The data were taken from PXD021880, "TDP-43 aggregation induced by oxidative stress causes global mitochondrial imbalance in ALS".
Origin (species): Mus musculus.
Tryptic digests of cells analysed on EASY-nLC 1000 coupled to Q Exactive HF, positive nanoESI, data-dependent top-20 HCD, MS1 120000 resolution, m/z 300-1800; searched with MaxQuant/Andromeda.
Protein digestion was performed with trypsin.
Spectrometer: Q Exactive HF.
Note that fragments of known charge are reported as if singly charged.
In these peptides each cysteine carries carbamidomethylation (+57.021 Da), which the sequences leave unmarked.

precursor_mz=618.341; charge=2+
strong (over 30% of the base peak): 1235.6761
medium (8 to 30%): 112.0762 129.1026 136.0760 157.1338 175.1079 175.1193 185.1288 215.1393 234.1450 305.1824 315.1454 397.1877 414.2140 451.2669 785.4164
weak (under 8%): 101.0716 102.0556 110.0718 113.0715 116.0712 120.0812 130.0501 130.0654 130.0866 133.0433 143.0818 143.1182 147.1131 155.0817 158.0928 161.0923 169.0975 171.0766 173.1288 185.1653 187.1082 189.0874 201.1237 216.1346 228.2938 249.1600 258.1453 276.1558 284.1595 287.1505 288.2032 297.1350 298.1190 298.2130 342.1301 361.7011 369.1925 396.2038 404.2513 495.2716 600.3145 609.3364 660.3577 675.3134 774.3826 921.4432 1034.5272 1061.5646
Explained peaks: 175.1193 -> y1 +R; 451.2669 -> y3 +LY; 361.7011 -> y5++ +RD; 185.1288 -> b2 +AI; 298.2130 -> b3 +L; 785.4164 -> b7; 1061.5646 -> b9 +LY; 158.0928 -> y1-NH3; 921.4432 -> y7-NH3; 1034.5272 -> y8-NH3; 157.1338 -> a2; 609.3364 -> precursor-H2O++; 1235.6761 -> precursor; 102.0556 -> Imm-E; 136.0760 -> Imm-Y
What it could be:
1. AILSERDLYR (prob. 98%)
Elemental formula: C54H90N16O17
Monoisotopic mass: 1234.6670 Da
Share of listed intensity explained: 49%
Backbone bonds with an ion: 5 of 9
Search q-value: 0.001
Neutral mass: 1234.667 Da
Order not fixed by the main ion series: A1-I2, S4-E5, R6-D7, L8-Y9